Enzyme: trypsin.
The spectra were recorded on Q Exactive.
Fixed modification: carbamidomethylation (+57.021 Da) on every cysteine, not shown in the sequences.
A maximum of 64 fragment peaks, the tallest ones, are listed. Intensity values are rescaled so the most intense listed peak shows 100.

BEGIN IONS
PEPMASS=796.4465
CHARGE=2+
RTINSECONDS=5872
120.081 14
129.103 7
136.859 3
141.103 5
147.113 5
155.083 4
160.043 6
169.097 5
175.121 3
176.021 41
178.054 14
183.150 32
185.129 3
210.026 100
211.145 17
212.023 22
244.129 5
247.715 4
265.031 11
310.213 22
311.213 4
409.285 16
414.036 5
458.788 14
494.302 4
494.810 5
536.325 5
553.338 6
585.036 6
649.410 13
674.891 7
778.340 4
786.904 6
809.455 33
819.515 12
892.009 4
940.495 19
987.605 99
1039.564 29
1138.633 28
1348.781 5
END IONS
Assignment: SGVPIVVMPLDVTHK
Confidence: 90%
Other possibilities: none
PTMs: none
Error: -1.2 ppm
Intensity explained: 28%
Backbone bonds with an ion: 6 of 14
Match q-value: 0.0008
Neutral mass: 1590.878 Da
Order taken from the database: S1-V3, P4-I5, P9-H14
Ion assignments: 147.113 = y1, 809.455 = y7, 940.495 = y8, 1039.564 = y9, 1138.633 = y10, 1348.781 = y12, 674.891 = y12(2+), 244.129 = b3, 553.338 = b6, 129.103 = y1-H2O, 310.213 = internal-VPI, 409.285 = internal-VPIV